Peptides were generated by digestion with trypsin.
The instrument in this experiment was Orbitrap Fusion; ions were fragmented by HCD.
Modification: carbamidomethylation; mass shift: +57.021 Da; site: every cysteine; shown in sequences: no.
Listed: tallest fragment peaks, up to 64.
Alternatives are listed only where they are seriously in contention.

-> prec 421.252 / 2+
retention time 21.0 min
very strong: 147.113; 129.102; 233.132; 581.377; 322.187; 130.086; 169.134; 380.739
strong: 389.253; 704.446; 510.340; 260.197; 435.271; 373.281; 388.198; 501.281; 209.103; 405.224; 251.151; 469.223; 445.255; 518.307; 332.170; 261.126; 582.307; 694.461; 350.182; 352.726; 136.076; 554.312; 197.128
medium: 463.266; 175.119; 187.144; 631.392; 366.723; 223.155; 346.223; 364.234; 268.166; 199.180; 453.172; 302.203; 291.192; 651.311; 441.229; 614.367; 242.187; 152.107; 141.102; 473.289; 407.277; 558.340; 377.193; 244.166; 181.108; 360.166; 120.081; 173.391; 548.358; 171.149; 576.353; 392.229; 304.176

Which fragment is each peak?
m/z 147.113: y1+
m/z 260.197: y2+
m/z 373.281: y3+
m/z 510.340: y4+
m/z 581.377: y5+
m/z 291.192: y5++
m/z 694.461: y6+
m/z 261.126: b2+
m/z 469.223: b4+
m/z 582.307: b5+
m/z 129.102: y1-H2O+
m/z 130.086: y1-NH3+
m/z 242.187: y2-H2O+
m/z 197.128: b2-CH4SO+
m/z 268.166: b3-CH4SO+
m/z 405.224: b4-CH4SO+
m/z 518.307: b5-CH4SO+
m/z 631.392: b6-CH4SO+
m/z 233.132: a2+
m/z 441.229: a4+
m/z 554.312: a5+
m/z 389.253: p-CH4SO++
m/z 322.187: internal LAH
m/z 364.234: internal HLL
m/z 435.271: internal LAHL

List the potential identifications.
{"M(+15.99)LAHLLK": "very high"}

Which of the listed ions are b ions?
b2, b4 and b5.

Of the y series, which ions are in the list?
y1, y2, y3, y4, y5 and y6.

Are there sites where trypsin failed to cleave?
No missed sites.